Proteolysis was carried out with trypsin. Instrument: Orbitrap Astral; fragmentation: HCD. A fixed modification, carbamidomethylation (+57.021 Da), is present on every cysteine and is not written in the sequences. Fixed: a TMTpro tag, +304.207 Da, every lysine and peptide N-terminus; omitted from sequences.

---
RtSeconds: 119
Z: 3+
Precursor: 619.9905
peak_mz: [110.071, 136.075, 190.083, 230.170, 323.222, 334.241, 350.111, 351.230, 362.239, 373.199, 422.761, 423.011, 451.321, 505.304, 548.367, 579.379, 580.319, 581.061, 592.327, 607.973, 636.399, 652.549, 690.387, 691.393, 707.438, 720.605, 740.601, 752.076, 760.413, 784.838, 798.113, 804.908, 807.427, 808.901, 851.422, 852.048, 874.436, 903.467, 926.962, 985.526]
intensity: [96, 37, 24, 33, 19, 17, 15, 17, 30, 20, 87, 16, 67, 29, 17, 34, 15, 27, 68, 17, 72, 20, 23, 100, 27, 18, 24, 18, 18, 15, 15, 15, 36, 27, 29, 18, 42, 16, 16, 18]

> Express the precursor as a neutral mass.
1856.950 Da, where the mass equals 3 times (m/z − 1.00728).

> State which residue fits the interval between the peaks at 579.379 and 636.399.
Taking the difference yields 57.020, in agreement with glycine (G), residue mass 57.021.

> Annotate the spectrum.
y1 (451.321), y2 (579.379), b3 (592.327), y3 (636.399), b4 (691.393), y4 (707.438), b5 (851.422)

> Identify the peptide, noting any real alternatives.
AESVCDGQAGQK, 0.99

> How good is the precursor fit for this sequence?
m/z calculated: 619.9922. Resulting error: -2.7 ppm.

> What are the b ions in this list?
b3, b4 and b5.

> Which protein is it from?
Isoform 2 of Breast carcinoma-amplified sequence 1 (BCAS1, O75363-2), residues 313 to 324.

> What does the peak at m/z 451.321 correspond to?
The peak at m/z 451.321 belongs to y1, i.e. the last residue (K), charge 1+.